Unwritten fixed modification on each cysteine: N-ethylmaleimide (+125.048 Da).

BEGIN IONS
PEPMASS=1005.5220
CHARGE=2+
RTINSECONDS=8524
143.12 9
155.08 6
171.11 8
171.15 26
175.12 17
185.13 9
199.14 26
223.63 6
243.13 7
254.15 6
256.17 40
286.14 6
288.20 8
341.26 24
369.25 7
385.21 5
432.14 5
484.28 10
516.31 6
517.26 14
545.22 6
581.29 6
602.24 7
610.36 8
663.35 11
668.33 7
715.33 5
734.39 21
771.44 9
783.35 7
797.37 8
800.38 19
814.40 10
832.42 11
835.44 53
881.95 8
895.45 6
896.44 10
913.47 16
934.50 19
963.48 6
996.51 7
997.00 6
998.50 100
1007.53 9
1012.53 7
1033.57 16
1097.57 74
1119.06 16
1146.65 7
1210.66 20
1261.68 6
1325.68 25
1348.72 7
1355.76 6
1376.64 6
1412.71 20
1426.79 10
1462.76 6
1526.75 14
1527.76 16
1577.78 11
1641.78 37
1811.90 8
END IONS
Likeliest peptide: VVGIDNSDIVYTAM(+15.99)DIIR [0.99]
Modified residues: oxidation on M14 | Precursor error: +7.7 ppm | Bonds covered: 15 of 17 | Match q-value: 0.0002 | Protein match: type I protein arginine methyltransferase (Art3, Q9VFB3) | Position in protein: 269-286 | Species: Drosophila melanogaster | Neutral mass: 2009.029 Da
Ions assigned:
| m/z | ion |
|---|---|
| 998.50 | y_8 |
| 1097.57 | y_9 |
| 835.44 | y_7 |
| 256.17 | b_3 |
| 1641.78 | y_14 |
| 171.15 | a_2 |
| 199.14 | b_2 |
| 1325.68 | y_11 |
| 341.26 | a_4 |
| 734.39 | y_6 |
| 1210.66 | y_10 |
| 1412.71 | y_12 |
| 934.50 | y_8-CH4SO |
| 800.38 | b_8 |
| 175.12 | y_1 |
| 913.47 | b_9 |
| 1033.57 | y_9-CH4SO |
| 1527.76 | y_13 iso1 |
| 1526.75 | y_13 |
| 1577.78 | y_14-CH4SO |
| 663.35 | y_5 |
| 896.44 | b_9-NH3 |
| 484.28 | b_5 |
| 143.12 | int. GI-CO |
| 771.44 | y_7-CH4SO |
| 1811.90 | y_16 |
| 171.11 | int. GI |
| 288.20 | y_2 |
| 369.25 | b_4 |
| 1012.53 | b_10 |
| 783.35 | b_8-NH3 |
| 1348.72 | y_12-CH4SO |
| 1146.65 | y_10-CH4SO |
| 668.33 | b_7-NH3 |
| 996.51 | prec-H2O(2+) |
| 286.14 | int. GID |
| 516.31 | y_4 |
| 1261.68 | y_11-CH4SO |
| 581.29 | b_6-NH3 |
| 1462.76 | y_13-CH4SO |
| 997.00 | prec-NH3(2+) |
| 895.45 | b_9-H2O |
| 432.14 | int. DNSD |
| 385.21 | int. VGID |

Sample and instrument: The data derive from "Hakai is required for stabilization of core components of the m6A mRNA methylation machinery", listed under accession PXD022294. The origin of the sample is Drosophila melanogaster. Sample conditions: strain: S2R+; material: cells; silac mix: Hakai knockdown (heavy) vs lacZ control knockdown (light), forward. Cleaved with trypsin. Fragmentation by HCD; spectra measured on Q Exactive Plus.